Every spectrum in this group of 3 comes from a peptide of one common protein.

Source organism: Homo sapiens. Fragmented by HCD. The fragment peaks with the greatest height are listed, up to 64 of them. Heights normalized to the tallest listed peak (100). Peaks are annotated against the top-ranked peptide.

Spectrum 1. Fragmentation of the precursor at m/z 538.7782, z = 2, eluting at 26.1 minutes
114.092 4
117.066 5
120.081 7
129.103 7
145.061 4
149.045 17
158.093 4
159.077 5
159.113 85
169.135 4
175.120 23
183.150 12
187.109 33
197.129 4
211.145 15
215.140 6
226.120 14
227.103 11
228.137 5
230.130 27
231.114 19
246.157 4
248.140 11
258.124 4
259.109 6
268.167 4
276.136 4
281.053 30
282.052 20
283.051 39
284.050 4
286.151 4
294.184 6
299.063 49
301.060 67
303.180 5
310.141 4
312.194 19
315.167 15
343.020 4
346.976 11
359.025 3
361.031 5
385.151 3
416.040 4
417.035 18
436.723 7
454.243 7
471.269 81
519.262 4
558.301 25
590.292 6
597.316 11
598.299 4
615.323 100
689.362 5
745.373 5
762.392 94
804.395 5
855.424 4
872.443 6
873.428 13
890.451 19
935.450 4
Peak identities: 117.066 [internal-GS-CO], 120.081 [Imm-F], 145.061 [internal-GS], 158.093 [y1-NH3], 159.113 [a2], 175.120 [y1], 187.109 [b2], 226.120 [internal-PQ], 228.137 [internal-VQ], 246.157 [y2], 248.140 [internal-QF-CO], 276.136 [internal-QF], 315.167 [b3], 436.723 [y8-H2O^2], 454.243 [y4-NH3], 471.269 [y4], 519.262 [b5], 558.301 [y5], 597.316 [y6-H2O], 598.299 [y6-NH3], 615.323 [y6], 762.392 [y7], 872.443 [y8-H2O], 873.428 [y8-NH3], 890.451 [y8]
Best candidate: SVQFGSPQAR, very high

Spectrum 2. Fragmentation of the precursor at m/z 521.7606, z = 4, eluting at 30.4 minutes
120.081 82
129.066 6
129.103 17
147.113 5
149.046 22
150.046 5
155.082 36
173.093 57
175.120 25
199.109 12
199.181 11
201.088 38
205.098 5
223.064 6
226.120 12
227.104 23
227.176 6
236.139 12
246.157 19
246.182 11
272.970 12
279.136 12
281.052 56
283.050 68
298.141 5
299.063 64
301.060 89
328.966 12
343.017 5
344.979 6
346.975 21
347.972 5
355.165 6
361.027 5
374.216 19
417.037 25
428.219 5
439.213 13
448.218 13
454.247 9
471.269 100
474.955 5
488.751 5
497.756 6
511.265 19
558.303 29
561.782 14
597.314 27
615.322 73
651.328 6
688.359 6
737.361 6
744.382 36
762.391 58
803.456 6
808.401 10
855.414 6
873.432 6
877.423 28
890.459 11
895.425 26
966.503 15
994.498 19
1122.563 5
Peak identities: 120.081 [Imm-F], 173.093 [a2], 175.120 [y1], 199.109 [internal-EP-CO], 201.088 [b2], 205.098 [internal-FG], 226.120 [internal-PQ], 227.104 [internal-EP], 236.139 [y4^2], 246.157 [y2], 298.141 [b3], 355.165 [internal-PEQ], 374.216 [y3], 454.247 [y4-NH3], 471.269 [y4], 511.265 [internal-PEQR], 558.303 [y5], 597.314 [y6-H2O], 615.322 [y6], 737.361 [internal-PEQRPE], 744.382 [y7-H2O], 762.391 [y7], 808.401 [b7], 873.432 [y8-NH3], 890.459 [y8]
Best candidate: AEPEQRPEASVQFGSPQAR, very high

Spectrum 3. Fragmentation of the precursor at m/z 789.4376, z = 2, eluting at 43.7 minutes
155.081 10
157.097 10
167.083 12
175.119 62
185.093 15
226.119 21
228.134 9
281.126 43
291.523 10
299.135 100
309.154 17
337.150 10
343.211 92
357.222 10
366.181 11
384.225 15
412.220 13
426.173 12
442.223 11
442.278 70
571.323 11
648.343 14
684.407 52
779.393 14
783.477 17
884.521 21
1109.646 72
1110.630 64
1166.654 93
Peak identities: 155.081 [internal-GP], 157.097 [a2], 167.083 [b2-H2O], 175.119 [y1], 185.093 [b2], 226.119 [internal-PQ], 228.134 [internal-NL], 281.126 [b3-H2O], 299.135 [b3], 343.211 [y3], 384.225 [a4], 412.220 [b4], 442.278 [y4], 571.323 [y5], 684.407 [y6], 783.477 [y7], 884.521 [y8], 1109.646 [y10], 1166.654 [y11]
Best candidate: PSNLGPQTVLEVPAR, very high

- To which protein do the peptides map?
  Transmembrane protein C16orf54 (C16orf54, Q6UWD8).

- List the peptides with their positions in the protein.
  PSNLGPQTVLEVPAR (134-148), AEPEQRPEASVQFGSPQAR (170-188), SVQFGSPQAR (179-188).

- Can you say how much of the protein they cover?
  covered=34; length=224 residues; coverage=15%